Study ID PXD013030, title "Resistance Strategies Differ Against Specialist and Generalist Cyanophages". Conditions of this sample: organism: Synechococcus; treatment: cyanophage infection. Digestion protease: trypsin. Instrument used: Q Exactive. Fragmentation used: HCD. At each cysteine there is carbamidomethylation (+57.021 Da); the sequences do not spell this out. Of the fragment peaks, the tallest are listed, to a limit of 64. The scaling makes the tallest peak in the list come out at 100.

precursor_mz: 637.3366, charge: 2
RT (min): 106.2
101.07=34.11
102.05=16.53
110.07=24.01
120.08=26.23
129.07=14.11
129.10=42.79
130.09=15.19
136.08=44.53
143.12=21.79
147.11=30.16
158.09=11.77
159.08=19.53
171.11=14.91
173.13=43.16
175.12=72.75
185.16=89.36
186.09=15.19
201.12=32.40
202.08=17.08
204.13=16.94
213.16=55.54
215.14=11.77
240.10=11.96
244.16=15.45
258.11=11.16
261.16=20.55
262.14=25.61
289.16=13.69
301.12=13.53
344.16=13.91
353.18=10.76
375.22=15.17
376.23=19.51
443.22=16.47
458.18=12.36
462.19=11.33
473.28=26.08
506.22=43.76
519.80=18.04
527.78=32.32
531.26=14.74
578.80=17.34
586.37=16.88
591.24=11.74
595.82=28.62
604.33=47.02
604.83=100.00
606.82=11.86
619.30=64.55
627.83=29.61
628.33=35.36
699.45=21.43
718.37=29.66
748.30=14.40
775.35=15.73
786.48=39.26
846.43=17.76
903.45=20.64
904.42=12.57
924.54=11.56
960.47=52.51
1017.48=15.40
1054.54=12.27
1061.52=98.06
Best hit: VLTGGQVISEDR (99%)
Molecular formula: C53H92N16O20 | Theoretical neutral mass: 1272.6674 Da | Precursor mass error: -6.9 ppm | Cleavages seen: 8 of 11 | Neutral mass: 1272.659 Da | Termini: one end was not made by the enzyme
Annotation:
101.07  imm(Q)
102.05  imm(E)
158.09  y1-17
175.12  y1
185.16  a2
213.16  b2
344.16  int. TGGQ
443.22  y8-18^2
506.22  y4
531.26  y10^2
578.80  y11-18^2
619.30  y5
628.33  precursor-18^2
718.37  y6
846.43  y7
903.45  y8
960.47  y9
1061.52  y10